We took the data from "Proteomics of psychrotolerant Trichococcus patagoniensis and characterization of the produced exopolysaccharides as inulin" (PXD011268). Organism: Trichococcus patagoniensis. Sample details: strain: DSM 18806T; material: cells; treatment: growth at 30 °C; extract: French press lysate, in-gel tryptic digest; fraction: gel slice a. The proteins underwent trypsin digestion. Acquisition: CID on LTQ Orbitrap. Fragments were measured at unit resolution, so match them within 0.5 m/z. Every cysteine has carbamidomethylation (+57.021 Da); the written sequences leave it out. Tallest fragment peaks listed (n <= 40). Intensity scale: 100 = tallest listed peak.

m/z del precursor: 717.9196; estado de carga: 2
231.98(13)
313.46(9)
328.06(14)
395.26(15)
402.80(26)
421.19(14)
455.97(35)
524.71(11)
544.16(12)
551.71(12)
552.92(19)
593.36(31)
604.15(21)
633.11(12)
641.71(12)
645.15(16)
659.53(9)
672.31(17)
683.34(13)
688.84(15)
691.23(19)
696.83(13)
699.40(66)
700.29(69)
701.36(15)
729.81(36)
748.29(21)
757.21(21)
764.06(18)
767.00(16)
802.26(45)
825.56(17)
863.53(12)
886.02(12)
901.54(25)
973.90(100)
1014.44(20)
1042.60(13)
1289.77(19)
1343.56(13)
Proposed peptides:
#1 YGISLVDLLSLNK | 90%
Theoretical neutral mass: 1433.8130 Da | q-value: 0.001 | Protein match: Peptidoglycan hydrolase (C8U37_109147, A0A2T5IKN3) | Location: 315-327 | Neutral mass: 1433.825 Da | Residues whose order the peaks leave open: Y1-S4, L8-K13
Peak annotations: b_4 = 421.19, b_6 = 633.11, b_7 = 748.29, y_7 = 802.26, y_8 = 901.54, y_9 = 1014.44